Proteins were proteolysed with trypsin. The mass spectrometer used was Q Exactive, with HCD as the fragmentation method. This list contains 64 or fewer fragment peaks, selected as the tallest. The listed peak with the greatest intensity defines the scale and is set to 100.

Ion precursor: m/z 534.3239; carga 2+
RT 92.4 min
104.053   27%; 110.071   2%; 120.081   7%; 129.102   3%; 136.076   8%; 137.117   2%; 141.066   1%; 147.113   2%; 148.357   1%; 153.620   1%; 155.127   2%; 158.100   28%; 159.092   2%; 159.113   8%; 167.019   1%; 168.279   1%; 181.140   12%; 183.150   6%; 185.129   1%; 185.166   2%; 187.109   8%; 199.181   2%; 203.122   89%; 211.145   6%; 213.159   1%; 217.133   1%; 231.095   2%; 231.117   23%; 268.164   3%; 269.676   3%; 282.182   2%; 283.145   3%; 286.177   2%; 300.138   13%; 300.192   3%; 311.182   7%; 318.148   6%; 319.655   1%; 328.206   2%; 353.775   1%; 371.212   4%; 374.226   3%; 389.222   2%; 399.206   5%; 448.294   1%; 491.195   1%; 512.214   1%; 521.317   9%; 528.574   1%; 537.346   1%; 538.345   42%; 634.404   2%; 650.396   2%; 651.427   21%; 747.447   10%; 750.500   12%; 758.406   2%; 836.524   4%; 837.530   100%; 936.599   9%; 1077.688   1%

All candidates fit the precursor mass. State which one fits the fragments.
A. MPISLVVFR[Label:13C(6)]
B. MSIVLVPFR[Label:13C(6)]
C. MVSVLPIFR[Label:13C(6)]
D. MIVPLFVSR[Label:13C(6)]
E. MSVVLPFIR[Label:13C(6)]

C
b and y ion matches: 3 for A, 3 for B, 10 for C, 2 for D and 7 for E.

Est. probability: 99%
Fragment ions: [(837.530, "y7"), (203.122, "a2"), (538.345, "y4"), (104.053, "imm(M)"), (231.117, "b2"), (651.427, "y5"), (300.138, "b3-H2O"), (181.140, "y1"), (750.500, "y6"), (521.317, "y4-NH3"), (936.599, "y8"), (187.109, "int VS"), (159.113, "int VS-CO"), (120.081, "imm(F)"), (311.182, "y2-NH3"), (183.150, "int LP-CO"), (211.145, "int LP"), (318.148, "b3"), (399.206, "b4-H2O"), (268.164, "int VSV-H2O"), (300.192, "int SVL"), (269.676, "y4 2+"), (282.182, "int SVL-H2O"), (286.177, "int VSV"), (328.206, "y2"), (634.404, "y5-NH3"), (185.166, "int VL-CO"), (213.159, "int VL")]